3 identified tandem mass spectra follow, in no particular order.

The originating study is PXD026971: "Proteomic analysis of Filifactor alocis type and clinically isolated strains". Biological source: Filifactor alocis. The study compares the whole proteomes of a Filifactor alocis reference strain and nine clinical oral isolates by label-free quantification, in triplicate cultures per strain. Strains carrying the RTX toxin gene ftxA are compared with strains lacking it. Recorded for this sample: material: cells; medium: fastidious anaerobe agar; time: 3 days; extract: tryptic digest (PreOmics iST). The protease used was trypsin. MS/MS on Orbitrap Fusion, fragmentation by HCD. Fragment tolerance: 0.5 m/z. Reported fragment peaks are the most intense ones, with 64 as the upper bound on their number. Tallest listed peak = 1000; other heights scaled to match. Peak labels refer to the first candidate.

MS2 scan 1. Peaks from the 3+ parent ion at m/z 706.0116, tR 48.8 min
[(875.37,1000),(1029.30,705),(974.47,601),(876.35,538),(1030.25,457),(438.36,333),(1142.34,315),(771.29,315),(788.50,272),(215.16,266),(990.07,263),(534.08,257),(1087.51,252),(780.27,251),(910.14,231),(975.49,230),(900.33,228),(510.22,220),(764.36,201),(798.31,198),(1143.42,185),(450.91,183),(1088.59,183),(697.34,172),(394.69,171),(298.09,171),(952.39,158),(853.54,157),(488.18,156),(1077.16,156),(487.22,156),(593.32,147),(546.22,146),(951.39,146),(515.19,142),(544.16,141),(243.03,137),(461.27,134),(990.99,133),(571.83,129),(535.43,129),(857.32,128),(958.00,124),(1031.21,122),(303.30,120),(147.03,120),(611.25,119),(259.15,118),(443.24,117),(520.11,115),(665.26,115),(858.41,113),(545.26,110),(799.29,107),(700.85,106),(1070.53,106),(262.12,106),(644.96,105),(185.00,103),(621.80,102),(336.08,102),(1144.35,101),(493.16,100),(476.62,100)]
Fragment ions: 147.03 is y1 | 303.30 is y2 | 545.26 is y4 | 788.50 is y6 | 394.69 is y6^2+ | 875.37 is y7 | 438.36 is y7^2+ | 974.47 is y8 | 488.18 is y8^2+ | 1087.51 is y9 | 544.16 is y9^2+ | 853.54 is y14^2+ | 910.14 is y15^2+ | 990.07 is y16^2+ | 298.09 is b2 | 510.22 is b4 | 611.25 is b5 | 771.29 is b6 | 900.33 is b7 | 450.91 is b7^2+ | 1029.30 is b8 | 515.19 is b8^2+ | 1142.34 is b9 | 571.83 is b9^2+ | 1070.53 is y9-NH3 | 876.35 is y7 isotope | 975.49 is y8 isotope | 1030.25 is b8 isotope | 1088.59 is y9 isotope | 1143.42 is b9 isotope
ID: HC[Carbamidomethyl]IVTC[Carbamidomethyl]EELVSNEEIRK (firm, 99%)

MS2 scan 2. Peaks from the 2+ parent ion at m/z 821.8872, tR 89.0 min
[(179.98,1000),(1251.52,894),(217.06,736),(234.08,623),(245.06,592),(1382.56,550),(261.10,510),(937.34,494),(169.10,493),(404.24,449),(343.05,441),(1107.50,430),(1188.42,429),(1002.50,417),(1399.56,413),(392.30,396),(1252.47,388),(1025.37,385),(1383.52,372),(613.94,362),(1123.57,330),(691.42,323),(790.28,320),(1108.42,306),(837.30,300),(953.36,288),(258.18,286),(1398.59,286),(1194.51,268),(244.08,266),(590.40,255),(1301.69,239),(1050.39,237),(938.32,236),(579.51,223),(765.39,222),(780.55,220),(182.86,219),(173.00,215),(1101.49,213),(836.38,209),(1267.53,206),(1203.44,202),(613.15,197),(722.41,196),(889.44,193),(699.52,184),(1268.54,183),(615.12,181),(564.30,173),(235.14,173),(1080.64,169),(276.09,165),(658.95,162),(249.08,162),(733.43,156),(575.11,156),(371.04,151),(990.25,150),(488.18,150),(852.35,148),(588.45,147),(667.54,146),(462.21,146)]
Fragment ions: 234.08 is y2 | 404.24 is y4 | 590.40 is y5 | 836.38 is y7 | 937.34 is y8 | 1050.39 is y9 | 1107.50 is y10 | 1194.51 is y11 | 1251.52 is y12 | 1382.56 is y13 | 765.39 is y14^2+ | 261.10 is b2 | 392.30 is b3 | 217.06 is y2-NH3 | 244.08 is b2-NH3 | 575.11 is b6-H2O | 938.32 is y8 isotope | 1108.42 is y10 isotope | 1252.47 is y12 isotope | 1383.52 is y13 isotope
ID: LM[Oxidation]MGSGLTDMWGISK (good, 90%) or LMM[Oxidation]GSGLTDMWGISK (speculative, 5%)

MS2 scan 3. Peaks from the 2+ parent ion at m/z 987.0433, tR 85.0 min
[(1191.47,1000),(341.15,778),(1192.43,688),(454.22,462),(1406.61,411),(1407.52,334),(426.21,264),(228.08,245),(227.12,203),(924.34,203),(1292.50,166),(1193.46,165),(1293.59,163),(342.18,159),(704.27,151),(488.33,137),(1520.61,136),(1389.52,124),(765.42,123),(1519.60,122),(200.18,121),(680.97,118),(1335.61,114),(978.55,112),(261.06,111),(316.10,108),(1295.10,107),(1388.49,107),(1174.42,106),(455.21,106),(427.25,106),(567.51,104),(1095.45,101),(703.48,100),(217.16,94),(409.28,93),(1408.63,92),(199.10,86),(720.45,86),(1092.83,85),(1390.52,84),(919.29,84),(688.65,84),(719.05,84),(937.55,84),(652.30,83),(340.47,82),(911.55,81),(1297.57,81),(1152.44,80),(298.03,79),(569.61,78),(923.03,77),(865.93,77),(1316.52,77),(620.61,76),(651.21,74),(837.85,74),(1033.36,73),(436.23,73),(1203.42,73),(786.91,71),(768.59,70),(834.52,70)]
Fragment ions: 261.06 is y2 | 488.33 is y4 | 704.27 is y6 | 924.34 is y8 | 1191.47 is y11 | 1292.50 is y12 | 1406.61 is y13 | 1519.60 is y14 | 227.12 is b2 | 341.15 is b3 | 454.22 is b4 | 1174.42 is y11-NH3 | 1389.52 is y13-NH3 | 436.23 is b4-H2O | 765.42 is b7-NH3 | 199.10 is a2 | 426.21 is a4 | 455.21 is b4 isotope | 1192.43 is y11 isotope | 1293.59 is y12 isotope | 1390.52 is y13-NH3 isotope | 1407.52 is y13 isotope | 1520.61 is y14 isotope
ID: LINLINTPGLGYSENLNK (firm, 99%)